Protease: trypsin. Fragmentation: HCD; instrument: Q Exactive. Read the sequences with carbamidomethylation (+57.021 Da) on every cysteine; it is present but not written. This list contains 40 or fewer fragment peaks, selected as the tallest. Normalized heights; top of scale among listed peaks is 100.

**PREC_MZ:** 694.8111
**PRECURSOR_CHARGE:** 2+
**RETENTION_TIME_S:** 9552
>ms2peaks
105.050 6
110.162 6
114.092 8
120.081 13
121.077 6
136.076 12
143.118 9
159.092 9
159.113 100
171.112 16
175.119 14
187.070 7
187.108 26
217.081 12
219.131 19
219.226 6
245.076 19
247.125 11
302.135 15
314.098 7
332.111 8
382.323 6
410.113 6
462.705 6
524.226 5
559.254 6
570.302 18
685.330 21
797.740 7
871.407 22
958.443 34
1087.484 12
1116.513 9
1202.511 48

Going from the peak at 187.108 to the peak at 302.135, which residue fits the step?
A difference of 115.027 is observed; it matches aspartate (D), residue mass 115.027.

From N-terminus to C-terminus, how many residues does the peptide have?
Length: 11 residues.

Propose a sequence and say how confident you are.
{"SVDESWDTFFR": "99%"}

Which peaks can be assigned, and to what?
  120.08 imm. F
  159.09 imm. W
  159.11 a2
  175.12 y1
  187.11 b2
  217.08 ES internal
  245.08 DE internal
  302.14 b3
  314.10 DES-H2O internal
  332.11 DES internal
  570.30 y4
  685.33 y5
  871.41 y6
  958.44 y7
  1087.48 y8
  1202.51 y9

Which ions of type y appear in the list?
y1, y4, y5, y6, y7, y8 and y9.

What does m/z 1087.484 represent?
For m/z 1087.484, the assignment is y8: the last 8 residues (ESWDTFFR), charge 1+.

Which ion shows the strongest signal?
m/z 159.113, ion a2, the first 2 residues (SV), charge 1+, minus CO.